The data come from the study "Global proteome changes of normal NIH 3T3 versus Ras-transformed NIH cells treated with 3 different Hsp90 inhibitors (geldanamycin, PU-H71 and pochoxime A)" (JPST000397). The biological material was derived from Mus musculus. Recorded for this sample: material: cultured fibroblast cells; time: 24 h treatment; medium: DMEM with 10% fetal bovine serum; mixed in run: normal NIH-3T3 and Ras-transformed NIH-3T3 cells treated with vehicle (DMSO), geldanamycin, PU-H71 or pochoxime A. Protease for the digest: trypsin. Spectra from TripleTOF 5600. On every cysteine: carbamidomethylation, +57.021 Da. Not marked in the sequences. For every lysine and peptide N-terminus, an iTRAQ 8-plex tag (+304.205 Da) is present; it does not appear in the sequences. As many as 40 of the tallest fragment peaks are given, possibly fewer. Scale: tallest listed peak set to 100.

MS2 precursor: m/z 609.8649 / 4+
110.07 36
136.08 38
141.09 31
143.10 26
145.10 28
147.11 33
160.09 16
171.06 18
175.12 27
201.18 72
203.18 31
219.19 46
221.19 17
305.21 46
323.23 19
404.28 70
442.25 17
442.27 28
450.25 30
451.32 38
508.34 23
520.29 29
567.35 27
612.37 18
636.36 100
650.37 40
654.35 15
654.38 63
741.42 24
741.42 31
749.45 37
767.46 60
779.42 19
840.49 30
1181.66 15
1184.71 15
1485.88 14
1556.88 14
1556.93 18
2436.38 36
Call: VYSILASTLKDEGK [very high]
Modifications: only the fixed ones
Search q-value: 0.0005
Protein's organism: Mus musculus
Observed mass: 2435.430 Da
Residues whose order the peaks leave open: S7-L9, K10-E12
Annotation: 451.32 y1 +K; 508.34 y2 +G; 1184.71 y5 +KDE; 1485.88 y8 +STL; 1556.93 y9 +A; 404.28 b1 +V; 567.35 b2 +Y; 654.38 b3 +S; 767.46 b4 +I; 636.36 b3-H2O; 749.45 b4-H2O; 136.08 immonium Y; 305.21 tag ion